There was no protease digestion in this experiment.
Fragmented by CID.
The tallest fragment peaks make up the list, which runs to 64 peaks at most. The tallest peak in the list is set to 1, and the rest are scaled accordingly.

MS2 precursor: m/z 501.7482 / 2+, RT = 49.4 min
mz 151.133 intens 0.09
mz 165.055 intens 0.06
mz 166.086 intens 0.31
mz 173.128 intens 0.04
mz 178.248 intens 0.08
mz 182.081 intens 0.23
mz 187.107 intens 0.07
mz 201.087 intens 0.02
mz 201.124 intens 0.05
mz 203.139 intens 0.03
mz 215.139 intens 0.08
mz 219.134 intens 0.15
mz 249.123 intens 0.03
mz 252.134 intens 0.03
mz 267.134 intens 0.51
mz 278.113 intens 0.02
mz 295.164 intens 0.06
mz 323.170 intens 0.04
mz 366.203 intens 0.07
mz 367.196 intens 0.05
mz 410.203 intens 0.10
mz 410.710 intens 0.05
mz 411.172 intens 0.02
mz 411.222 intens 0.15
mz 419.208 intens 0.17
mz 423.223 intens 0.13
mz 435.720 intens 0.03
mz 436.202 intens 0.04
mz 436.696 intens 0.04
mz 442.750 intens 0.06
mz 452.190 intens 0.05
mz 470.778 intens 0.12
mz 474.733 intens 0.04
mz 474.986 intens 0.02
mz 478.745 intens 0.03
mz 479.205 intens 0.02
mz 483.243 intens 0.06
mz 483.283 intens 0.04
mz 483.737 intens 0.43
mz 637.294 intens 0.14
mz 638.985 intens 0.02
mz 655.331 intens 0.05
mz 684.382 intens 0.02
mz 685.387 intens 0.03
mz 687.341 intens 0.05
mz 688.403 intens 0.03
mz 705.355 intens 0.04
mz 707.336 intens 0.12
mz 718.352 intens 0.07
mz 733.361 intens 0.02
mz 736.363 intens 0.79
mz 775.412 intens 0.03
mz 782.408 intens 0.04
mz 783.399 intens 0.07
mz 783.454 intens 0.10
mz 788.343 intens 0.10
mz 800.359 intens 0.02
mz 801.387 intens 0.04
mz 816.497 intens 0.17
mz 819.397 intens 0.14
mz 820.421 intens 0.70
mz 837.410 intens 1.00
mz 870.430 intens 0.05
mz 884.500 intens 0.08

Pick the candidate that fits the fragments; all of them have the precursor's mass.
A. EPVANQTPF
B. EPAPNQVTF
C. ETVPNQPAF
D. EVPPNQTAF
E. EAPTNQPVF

Answer B: EPAPNQVTF.

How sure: high, 98%
Peaks accounted for:
166.09 → y1
173.13 → internal-VT-CO
201.12 → internal-VT
249.12 → y2-H2O
267.13 → y2
366.20 → y3
637.29 → b6
687.34 → y6-H2O
705.36 → y6
718.35 → b7-H2O
736.36 → b7
819.40 → b8-H2O
837.41 → b8